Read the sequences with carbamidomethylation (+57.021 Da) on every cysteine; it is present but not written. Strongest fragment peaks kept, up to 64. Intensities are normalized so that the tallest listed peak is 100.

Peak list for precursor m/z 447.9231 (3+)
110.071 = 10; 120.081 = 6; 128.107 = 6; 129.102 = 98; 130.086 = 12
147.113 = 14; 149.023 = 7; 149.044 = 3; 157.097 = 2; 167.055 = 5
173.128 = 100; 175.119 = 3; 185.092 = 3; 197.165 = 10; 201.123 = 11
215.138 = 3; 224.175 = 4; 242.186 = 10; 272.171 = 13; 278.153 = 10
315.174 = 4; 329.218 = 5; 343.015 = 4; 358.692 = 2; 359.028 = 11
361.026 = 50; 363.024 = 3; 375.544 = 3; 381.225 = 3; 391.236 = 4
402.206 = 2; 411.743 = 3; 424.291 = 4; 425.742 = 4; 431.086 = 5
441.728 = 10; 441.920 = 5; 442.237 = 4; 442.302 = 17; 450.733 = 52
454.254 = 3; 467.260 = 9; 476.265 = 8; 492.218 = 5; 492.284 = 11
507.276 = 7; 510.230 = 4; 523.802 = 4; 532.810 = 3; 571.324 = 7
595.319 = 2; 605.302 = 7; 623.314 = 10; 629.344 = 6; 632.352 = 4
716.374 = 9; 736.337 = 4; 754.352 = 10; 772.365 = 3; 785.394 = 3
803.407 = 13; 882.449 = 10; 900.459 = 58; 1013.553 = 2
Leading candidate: SIKIPSSHTLMK (confident, 99%)
Modified residues: none; Molecular formula: C59H104N16O17S; Mass error: -0.8 ppm; Bonds covered: 10 of 11; From protein: Tumor necrosis factor ligand superfamily member 11 (TNFSF11, O14788); Protein positions: 246-257; Species: Homo sapiens; Residues the ladder does not order: S1-I2
Fragment assignments:
173.128 → a2
129.102 → y1-H2O
900.459 → y8
450.733 → y8++
442.302 → b4
147.113 → y1
803.407 → y7
130.086 → y1-NH3
492.284 → y4
201.123 → b2
623.314 → int. PSSHTL
242.186 → int. IK
278.153 → y2
882.449 → y8-H2O
441.728 → y8-H2O++
110.071 → Imm-H
716.374 → y6
467.260 → b9-H2O++
476.265 → b9++
507.276 → y9++
571.324 → y10++
629.344 → y5
441.920 → parent-H2O+++
329.218 → b3
391.236 → y3
523.802 → b10-H2O++
315.174 → y5++
424.291 → b4-H2O
510.230 → int. PSSHT
425.742 → b8++
215.138 → int. TL
185.092 → int. PS
785.394 → y7-H2O
532.810 → b10++
358.692 → y6++
402.206 → y7++
157.097 → int. PS-CO

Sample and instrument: Sample from Homo sapiens. The method of fragmentation was HCD.